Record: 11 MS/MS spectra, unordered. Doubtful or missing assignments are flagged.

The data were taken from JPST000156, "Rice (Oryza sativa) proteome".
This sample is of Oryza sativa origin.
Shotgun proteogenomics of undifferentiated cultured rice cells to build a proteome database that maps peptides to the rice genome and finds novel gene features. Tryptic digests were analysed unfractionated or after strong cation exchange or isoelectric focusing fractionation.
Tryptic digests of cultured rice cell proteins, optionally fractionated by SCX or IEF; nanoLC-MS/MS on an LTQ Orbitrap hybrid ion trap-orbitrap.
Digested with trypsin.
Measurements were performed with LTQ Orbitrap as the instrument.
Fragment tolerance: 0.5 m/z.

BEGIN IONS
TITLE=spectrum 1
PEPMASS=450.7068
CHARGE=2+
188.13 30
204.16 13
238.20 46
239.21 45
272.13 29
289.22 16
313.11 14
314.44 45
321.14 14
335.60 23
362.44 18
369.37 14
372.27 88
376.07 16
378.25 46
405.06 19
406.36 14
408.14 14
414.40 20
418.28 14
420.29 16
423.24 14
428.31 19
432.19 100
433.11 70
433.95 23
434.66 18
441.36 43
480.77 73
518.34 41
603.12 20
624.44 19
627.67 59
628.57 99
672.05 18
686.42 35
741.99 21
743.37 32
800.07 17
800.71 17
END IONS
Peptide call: unassigned

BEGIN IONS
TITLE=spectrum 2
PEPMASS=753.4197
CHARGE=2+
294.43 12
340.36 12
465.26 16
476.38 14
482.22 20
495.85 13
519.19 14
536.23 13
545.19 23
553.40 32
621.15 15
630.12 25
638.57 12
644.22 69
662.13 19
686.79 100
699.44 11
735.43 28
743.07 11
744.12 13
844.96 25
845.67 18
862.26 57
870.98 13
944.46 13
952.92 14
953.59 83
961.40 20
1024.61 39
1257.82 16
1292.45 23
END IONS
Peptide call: unknown

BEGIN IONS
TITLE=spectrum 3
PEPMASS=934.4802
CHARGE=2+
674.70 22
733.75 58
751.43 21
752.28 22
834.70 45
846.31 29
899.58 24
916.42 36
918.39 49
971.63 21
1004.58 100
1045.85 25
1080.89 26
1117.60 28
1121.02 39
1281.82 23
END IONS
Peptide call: ISEEEYISAIKEEISK
Confidence in the match: 90%
Modified residues: none
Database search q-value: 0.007
Fragment matches:
mz,ion
751.43,b6+
834.70,y14++
846.31,b7-H2O+ or y7+
899.58,y8-H2O+
1004.58,y9+
1117.60,y10+ or b10-H2O+

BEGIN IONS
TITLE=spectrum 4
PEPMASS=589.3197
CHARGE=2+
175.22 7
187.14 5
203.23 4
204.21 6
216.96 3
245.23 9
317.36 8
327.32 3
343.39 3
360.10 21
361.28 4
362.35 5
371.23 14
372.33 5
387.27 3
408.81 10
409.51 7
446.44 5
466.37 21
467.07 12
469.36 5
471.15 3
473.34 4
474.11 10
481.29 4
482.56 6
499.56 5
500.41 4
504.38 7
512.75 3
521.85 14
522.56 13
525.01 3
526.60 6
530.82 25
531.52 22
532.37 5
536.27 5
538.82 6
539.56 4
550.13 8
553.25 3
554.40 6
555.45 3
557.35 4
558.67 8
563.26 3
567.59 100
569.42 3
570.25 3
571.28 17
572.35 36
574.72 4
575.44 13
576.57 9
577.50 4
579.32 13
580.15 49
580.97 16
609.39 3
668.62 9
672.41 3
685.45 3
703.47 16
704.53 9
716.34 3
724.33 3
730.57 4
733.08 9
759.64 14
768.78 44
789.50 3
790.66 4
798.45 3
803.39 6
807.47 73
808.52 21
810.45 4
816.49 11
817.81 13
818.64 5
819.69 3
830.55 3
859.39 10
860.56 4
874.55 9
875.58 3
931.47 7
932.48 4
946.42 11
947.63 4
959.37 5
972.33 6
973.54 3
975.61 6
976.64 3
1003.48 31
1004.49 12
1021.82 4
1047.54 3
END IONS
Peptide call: unidentified

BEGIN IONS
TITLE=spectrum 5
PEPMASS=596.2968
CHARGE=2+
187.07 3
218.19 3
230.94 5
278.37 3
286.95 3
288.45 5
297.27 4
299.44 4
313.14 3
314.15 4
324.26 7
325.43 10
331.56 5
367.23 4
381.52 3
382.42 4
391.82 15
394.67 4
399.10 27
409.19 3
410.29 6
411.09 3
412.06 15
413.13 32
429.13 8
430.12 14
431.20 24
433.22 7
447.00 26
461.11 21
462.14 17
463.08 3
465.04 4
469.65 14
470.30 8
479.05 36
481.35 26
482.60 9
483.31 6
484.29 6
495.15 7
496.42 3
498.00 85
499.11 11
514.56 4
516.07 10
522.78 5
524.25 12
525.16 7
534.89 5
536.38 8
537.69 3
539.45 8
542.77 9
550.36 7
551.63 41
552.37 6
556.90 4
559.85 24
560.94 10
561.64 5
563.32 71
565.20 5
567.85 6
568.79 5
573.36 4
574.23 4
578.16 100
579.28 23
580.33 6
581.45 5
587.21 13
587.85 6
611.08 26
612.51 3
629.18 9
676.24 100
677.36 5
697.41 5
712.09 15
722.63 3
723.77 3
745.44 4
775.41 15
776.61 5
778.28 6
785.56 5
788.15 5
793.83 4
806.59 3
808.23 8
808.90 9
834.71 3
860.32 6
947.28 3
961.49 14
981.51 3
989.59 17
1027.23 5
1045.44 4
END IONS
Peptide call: ETWVLTDEAK
Confidence in the match: 95%
Modified residues: none
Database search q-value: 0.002
Fragment matches:
mz,ion
218.19,y2+
399.10,b3-H2O+
481.35,y8++
516.07,b4+
563.32,y5+
587.21,p-H2O++
629.18,b5+
676.24,y6+
677.36,y6+ isotope
775.41,y7+
776.61,y7+ isotope
961.49,y8+

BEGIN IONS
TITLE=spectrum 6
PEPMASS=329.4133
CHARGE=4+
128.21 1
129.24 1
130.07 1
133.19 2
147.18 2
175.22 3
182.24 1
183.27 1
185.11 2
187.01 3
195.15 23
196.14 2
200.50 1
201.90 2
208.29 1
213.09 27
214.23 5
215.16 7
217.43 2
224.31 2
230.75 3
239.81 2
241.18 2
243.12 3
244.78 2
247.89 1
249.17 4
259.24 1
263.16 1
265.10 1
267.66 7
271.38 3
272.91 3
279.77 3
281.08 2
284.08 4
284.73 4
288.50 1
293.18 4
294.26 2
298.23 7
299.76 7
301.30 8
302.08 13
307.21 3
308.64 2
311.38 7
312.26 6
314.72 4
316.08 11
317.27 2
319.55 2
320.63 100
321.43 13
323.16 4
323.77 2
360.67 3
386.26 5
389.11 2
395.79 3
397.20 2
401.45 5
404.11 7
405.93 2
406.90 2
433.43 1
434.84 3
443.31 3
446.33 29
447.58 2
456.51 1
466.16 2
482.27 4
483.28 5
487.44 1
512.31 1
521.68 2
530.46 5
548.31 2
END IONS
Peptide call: unidentified

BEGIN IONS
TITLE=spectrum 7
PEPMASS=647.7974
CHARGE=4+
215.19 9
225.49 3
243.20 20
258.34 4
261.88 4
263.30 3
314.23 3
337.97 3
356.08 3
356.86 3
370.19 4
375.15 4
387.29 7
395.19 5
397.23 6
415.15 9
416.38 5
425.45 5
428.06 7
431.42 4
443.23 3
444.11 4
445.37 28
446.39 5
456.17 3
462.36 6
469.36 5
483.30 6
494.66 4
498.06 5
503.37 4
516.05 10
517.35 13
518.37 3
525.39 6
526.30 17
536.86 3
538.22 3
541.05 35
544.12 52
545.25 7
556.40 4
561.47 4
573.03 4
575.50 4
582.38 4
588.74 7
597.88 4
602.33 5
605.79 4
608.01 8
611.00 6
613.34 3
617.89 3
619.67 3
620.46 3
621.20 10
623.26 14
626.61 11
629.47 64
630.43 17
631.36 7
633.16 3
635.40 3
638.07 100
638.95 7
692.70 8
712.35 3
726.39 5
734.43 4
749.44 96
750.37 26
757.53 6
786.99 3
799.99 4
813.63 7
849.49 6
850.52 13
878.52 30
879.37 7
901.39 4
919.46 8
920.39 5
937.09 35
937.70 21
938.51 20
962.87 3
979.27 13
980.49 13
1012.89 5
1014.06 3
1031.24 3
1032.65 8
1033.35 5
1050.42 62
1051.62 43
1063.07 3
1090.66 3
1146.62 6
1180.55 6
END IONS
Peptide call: none found

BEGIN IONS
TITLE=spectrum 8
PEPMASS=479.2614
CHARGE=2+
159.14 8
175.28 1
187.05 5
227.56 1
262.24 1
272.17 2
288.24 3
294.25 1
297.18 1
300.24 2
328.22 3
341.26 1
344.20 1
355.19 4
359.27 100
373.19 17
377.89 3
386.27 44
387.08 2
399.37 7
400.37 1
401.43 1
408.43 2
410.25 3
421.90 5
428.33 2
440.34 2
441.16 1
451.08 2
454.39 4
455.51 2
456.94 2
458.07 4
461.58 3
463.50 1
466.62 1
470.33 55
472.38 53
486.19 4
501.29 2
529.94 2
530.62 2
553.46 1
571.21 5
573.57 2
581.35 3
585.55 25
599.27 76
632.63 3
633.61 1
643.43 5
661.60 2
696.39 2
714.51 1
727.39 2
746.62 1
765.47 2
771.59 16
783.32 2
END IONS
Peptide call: GEWLLPSR
Confidence in the match: 98%
Modified residues: none
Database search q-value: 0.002
Fragment matches:
mz,ion
187.05,b2+
355.19,b3-H2O+
359.27,y3+
373.19,b3+
386.27,y6++
454.39,y4-H2O+
470.33,p-H2O++
472.38,y4+
486.19,b4+
581.35,b5-H2O+
585.55,y5+
599.27,b5+
771.59,y6+
783.32,b7+

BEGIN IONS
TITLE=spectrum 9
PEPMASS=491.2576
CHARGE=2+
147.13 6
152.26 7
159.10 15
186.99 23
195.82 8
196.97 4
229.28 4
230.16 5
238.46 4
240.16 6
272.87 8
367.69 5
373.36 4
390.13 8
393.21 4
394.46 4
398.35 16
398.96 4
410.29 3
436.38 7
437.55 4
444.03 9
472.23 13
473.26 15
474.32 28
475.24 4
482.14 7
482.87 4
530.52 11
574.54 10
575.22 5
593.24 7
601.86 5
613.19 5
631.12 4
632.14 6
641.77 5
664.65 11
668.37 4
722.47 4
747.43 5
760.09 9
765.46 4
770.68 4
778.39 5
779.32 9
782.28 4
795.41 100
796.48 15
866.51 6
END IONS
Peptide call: SVMAELFGK
Confidence in the match: 85%
Lower-ranked matches: something unlisted 15%
Modified residues: none
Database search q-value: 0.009
Source protein: Pyruvate dehydrogenase E1 component subunit alpha-3, chloroplastic (Os04g0119400, Q7XTJ3)
Fragment matches:
mz,ion
147.13,y1+
159.10,a2+
186.99,b2+
398.35,y7++
575.22,y5-H2O+
593.24,y5+
613.19,b6-H2O+
664.65,y6+
795.41,y7+
796.48,y7+ isotope

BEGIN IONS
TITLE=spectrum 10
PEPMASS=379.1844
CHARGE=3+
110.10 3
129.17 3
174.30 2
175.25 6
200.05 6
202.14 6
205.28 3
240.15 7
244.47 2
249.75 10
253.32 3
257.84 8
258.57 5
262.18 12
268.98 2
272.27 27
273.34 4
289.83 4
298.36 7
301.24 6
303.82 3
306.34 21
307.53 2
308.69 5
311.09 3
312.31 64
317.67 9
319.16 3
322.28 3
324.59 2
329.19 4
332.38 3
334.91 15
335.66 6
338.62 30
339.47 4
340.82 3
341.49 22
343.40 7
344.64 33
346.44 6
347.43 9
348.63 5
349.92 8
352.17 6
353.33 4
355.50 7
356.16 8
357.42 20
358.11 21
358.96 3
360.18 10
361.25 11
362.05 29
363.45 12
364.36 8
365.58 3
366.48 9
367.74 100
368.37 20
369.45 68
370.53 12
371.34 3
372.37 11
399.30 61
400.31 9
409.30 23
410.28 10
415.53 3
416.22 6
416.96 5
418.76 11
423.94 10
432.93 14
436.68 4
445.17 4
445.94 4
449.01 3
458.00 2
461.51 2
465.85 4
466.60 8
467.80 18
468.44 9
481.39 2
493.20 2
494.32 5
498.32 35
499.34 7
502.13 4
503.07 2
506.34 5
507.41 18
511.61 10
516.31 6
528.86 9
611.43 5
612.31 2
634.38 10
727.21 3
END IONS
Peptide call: NSHYPQHPR
Confidence in the match: 95%
Modified residues: none
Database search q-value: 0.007
Source protein: beta-galactosidase (Os01g0952600, A0A0P0VD52)
Fragment matches:
mz,ion
110.10,imm(H)
175.25,y1+
202.14,b2+
272.27,y2+
312.31,y7+++
317.67,y5++
341.49,y8+++
399.30,y6++
409.30,y3+
432.93,b7++
467.80,y7++
511.61,y8++
634.38,y5+

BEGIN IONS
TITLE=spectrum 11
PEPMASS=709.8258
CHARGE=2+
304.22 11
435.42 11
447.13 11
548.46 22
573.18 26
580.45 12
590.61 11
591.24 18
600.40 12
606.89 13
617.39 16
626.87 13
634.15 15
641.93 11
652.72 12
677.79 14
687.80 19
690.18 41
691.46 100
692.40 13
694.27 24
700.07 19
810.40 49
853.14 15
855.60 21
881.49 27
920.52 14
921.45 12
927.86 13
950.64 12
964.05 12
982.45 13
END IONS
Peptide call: EFC[Carbamidomethyl]TAVYLMER
Confidence in the match: 95%
Modified residues: carbamidomethylation on C3
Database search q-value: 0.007
Source protein: Calcium-binding EF hand protein-like (Os06g0728600, A3BFL8)
Fragment matches:
mz,ion
304.22,y2+
435.42,y3+
548.46,y4+
591.24,b5-H2O+
690.18,b6-H2O+
694.27,y5-NH3+
810.40,y6+
881.49,y7+
982.45,y8+